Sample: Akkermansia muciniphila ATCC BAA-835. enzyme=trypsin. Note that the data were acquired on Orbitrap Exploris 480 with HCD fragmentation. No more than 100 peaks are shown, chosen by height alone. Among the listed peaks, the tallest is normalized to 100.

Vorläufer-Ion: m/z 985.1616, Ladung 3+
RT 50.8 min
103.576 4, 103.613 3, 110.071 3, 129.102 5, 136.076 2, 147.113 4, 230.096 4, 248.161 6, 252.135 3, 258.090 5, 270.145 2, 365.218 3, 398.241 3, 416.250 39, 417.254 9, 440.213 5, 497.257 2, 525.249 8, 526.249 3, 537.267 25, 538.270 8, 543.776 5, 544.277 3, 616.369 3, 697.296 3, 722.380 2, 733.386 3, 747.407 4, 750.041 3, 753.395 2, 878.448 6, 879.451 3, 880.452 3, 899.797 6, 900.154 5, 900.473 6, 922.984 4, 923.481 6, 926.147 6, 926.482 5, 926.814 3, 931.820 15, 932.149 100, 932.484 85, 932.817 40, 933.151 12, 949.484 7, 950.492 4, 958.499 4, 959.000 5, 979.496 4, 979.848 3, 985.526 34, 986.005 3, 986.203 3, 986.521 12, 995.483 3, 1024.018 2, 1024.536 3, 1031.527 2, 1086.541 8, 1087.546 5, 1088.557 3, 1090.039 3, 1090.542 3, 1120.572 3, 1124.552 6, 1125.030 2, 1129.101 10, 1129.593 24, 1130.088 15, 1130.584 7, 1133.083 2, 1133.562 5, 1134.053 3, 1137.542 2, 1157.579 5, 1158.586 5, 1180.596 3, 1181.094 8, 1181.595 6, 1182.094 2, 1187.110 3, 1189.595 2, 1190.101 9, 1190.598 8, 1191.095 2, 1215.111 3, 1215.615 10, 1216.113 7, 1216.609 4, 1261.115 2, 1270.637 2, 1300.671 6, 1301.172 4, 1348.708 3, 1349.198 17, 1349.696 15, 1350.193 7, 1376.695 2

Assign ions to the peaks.
147.113 = y_1 | 248.161 = y_2 | 416.250 = y_4 | 616.369 = y_6 | 747.407 = y_7 | 878.448 = y_8 | 949.484 = y_9 | 1086.541 = y_10 | 543.776 = y_10(2+) | 1157.579 = y_11 | 1129.101 = y_21(2+) | 1215.111 = y_23(2+) | 1348.708 = y_26(2+) | 931.820 = y_27(3+) | 258.090 = b_3 | 525.249 = b_6 | 697.296 = b_8 | 129.102 = y_1-H2O | 398.241 = y_4-H2O | 1120.572 = y_21-NH3(2+) | 1261.115 = b_25-NH3(2+) | 230.096 = a_3 | 497.257 = a_6 | 252.135 = internal PPG | 270.145 = internal PAT | 365.218 = internal PPGL | 440.213 = internal PGLGD | 537.267 = internal PPGLGD | 110.071 = imm. H | 417.254 = y_4 M+1 | 526.249 = b_6 M+1 | 538.270 = internal PPGLGD M+1 | 544.277 = y_10(2+) M+1 | 879.451 = y_8 M+1 | 880.452 = y_8 M+2 | 950.492 = y_9 M+1 | 1087.546 = y_10 M+1 | 1088.557 = y_10 M+2 | 1129.593 = y_21(2+) M+1 | 1130.088 = y_21(2+) M+2 | 1130.584 = y_21(2+) M+3 | 1158.586 = y_11 M+1

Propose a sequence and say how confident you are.
* GCPPGLGDPVFDKLDATLAHAMMSIPATK	0.99